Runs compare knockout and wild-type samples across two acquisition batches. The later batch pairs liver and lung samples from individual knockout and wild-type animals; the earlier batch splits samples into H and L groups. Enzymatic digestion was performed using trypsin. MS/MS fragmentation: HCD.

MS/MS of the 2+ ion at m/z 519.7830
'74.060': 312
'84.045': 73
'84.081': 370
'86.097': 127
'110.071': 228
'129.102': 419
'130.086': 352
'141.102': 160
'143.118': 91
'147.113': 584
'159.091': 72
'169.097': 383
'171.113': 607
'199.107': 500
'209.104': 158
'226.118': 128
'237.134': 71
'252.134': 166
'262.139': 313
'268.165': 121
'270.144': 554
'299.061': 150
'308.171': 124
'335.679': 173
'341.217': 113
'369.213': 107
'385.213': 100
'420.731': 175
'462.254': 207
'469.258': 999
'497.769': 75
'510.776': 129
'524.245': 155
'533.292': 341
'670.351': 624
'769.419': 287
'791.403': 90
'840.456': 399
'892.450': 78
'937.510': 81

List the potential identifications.
TPAVHASLDK
P(correct): 99%

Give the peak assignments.
147.11 → y1
262.14 → y2
462.25 → y4
533.29 → y5
670.35 → y6
335.68 → y6^2
769.42 → y7
385.21 → y7^2
840.46 → y8
420.73 → y8^2
937.51 → y9
469.26 → y9^2
199.11 → b2
270.14 → b3
369.21 → b4
892.45 → b9
129.10 → y1-H2O
130.09 → y1-NH3
252.13 → b3-H2O
74.06 → a1
171.11 → a2
341.22 → a4
510.78 → precursor-H2O^2
141.10 → int PA-CO
169.10 → int PA
209.10 → int HA
237.13 → int VH
268.17 → int PAV
308.17 → int AVH
84.08 → Imm-K-NH3
86.10 → Imm-L/I
110.07 → Imm-H